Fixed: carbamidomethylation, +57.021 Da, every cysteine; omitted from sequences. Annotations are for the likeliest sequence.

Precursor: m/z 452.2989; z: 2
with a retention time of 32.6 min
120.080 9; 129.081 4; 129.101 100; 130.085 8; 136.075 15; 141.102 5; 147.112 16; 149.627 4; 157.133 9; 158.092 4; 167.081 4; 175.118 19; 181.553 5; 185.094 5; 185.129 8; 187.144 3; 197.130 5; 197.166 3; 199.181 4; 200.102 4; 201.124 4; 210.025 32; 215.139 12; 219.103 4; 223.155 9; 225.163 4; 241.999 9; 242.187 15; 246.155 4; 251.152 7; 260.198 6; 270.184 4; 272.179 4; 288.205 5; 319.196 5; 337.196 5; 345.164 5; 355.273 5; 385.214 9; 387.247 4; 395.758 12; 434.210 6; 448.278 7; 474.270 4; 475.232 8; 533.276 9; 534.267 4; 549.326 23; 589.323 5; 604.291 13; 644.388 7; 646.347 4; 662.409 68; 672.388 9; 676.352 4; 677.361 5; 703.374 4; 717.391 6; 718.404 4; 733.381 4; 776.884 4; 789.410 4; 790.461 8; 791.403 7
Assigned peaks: 147.112 is y1 +K, 260.198 is y2 +I, 448.278 is y4 +ST, 549.326 is y5 +T, 662.409 is y6 +I, 395.758 is y7^2 +K, 242.187 is b2 +LK, 355.273 is b3 +I, 272.179 is b5^2 +TS, 644.388 is b6 +T, 129.101 is y1-H2O, 130.085 is y1-NH3, 387.247 is y7-NH3^2, 225.163 is b2-NH3
Proposed peptide: LKITSTIK (99%)
Chemical formula: C41H78N10O12
Error: +3.5 ppm
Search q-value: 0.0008
Protein: Calsyntenin-1 (CLSTN1, O94985)

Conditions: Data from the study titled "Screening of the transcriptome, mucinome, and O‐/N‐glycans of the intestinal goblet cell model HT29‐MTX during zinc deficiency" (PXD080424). In terms of species, the sample is from Homo sapiens. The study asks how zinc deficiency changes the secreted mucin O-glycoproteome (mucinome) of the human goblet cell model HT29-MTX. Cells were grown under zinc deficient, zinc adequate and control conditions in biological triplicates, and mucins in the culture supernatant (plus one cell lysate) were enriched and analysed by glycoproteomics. The proteins were cleaved with trypsin. The measurements used Orbitrap Eclipse as the mass spectrometer and HCD for fragmentation.